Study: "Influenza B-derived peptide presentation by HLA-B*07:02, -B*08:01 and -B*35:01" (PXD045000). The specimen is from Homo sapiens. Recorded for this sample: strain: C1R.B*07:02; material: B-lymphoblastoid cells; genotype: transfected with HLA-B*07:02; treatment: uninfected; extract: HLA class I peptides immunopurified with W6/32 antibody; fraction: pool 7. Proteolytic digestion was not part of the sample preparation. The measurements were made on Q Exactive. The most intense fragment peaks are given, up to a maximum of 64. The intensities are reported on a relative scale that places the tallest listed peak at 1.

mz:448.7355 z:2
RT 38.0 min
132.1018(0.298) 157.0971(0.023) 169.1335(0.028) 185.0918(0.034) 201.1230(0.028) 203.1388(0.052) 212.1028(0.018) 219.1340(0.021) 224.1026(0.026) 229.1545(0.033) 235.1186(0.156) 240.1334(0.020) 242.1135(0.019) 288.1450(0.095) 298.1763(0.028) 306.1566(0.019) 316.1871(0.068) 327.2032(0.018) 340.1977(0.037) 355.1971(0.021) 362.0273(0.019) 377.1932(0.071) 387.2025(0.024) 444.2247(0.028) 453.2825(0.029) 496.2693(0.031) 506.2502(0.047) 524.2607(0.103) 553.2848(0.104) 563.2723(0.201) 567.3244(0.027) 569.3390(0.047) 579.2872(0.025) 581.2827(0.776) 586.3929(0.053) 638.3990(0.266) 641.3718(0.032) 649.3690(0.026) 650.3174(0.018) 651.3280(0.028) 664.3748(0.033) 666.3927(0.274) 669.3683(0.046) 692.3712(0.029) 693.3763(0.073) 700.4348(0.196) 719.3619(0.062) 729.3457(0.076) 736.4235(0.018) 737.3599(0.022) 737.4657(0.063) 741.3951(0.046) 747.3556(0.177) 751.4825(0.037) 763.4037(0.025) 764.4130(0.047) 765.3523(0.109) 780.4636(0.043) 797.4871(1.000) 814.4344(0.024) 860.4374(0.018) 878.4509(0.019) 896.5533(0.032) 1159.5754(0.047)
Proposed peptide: HPAAFGPSL
Probability: 99%
Close rivals: n/a
Mods: none
Elemental formula: C42H61N11O11
Calculated monoisotopic mass: 895.4552 Da
Share of listed intensity explained: 44%
Bonds covered: 7 of 8
Interpreted peaks: 132.1018 = y1+ | 201.1230 = y2-H2O+ | 219.1340 = y2+ | 224.1026 = internal-GPS-H2O | 235.1186 = b2+ | 240.1334 = internal-PAA | 242.1135 = internal-GPS | 288.1450 = b3-H2O+ | 298.1763 = y3-H2O+ | 306.1566 = b3+ | 316.1871 = y3+ | 355.1971 = y4-H2O+ | 377.1932 = b4+ | 387.2025 = internal-PAAF | 444.2247 = internal-PAAFG | 496.2693 = a5+ | 506.2502 = b5-H2O+ | 524.2607 = b5+ | 553.2848 = a6+ | 563.2723 = b6-H2O+ | 581.2827 = b6+ | 741.3951 = y8-H2O+ | 747.3556 = b8-H2O+